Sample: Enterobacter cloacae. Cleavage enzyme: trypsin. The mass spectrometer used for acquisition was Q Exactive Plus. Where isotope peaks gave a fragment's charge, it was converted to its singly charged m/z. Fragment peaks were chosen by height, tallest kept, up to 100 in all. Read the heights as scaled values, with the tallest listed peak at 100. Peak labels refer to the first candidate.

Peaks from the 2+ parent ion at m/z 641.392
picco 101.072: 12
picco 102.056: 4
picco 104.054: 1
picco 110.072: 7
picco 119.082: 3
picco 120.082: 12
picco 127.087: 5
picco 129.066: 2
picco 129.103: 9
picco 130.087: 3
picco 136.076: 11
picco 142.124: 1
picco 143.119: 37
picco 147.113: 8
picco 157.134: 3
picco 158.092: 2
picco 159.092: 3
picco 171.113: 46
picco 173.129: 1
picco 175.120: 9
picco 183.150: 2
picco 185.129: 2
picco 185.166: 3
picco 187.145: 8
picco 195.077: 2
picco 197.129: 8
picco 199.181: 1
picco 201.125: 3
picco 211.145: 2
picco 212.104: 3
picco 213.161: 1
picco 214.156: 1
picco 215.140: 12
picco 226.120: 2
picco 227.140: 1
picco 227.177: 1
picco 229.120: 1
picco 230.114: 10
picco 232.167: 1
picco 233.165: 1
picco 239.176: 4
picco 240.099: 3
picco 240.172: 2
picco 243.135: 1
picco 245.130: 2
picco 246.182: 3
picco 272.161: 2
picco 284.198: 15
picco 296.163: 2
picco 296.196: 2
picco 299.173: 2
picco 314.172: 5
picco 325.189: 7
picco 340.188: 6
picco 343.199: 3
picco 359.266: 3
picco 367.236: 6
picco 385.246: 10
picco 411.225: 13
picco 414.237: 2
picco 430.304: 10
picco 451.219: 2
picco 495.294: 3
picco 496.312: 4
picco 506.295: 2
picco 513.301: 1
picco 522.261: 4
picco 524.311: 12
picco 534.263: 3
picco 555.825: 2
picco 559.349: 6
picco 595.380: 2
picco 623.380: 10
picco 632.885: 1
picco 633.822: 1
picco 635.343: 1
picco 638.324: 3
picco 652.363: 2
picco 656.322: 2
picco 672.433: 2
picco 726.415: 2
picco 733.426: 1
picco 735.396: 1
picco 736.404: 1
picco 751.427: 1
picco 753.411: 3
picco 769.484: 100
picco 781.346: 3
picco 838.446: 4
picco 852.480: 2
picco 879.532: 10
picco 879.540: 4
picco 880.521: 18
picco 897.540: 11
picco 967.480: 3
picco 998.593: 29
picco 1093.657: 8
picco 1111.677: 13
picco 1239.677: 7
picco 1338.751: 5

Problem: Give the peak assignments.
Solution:
y7: 769.484
b2: 171.113
a2: 143.119
y9: 998.593
y8-NH3: 880.521
b3: 284.198
int(PLEA): 411.225
y10: 1111.677
int(LT): 215.140
int(PLEAL): 524.311
immonium Q: 101.072
y8: 897.540
b4: 385.246
int(TQ): 230.114
y8-H2O: 879.532
y4: 430.304
int(PLEALV): 623.380
y1-H2O: 129.103
int(LT-H2O): 197.129
int(LT-CO): 187.145
y1: 147.113
y10-H2O: 1093.657
int(LTQ-H2O): 325.189
b4-H2O: 367.236
y5: 559.349
int(PLE): 340.188
int(LEA): 314.172
immonium E: 102.056
int(AL-CO): 157.134
y2: 246.182
y3: 359.266
int(TQ-H2O): 212.104
y1-NH3: 130.087
b5-H2O: 495.294
int(LTQ): 343.199
int(VL-CO): 185.166
int(PL-CO): 183.150
int(PL): 211.145
int(AL): 185.129
b8: 852.480
int(QP): 226.120
y6: 672.433
int(LEA-H2O): 296.163
p-NH3 2+: 632.885
int(VL): 213.161
int(LE): 243.135
b5: 513.301

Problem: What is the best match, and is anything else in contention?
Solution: AVLTQPLEALVK 0.99

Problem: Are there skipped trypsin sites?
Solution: Zero missed sites.

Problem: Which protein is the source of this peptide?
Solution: Bifunctional protein PutA (putA, A0A7H8UI82), residues 1137 to 1148.

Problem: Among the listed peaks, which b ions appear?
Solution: b2, b3, b4, b5 and b8.

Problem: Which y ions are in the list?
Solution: y1, y2, y3, y4, y5, y6, y7, y8, y9 and y10.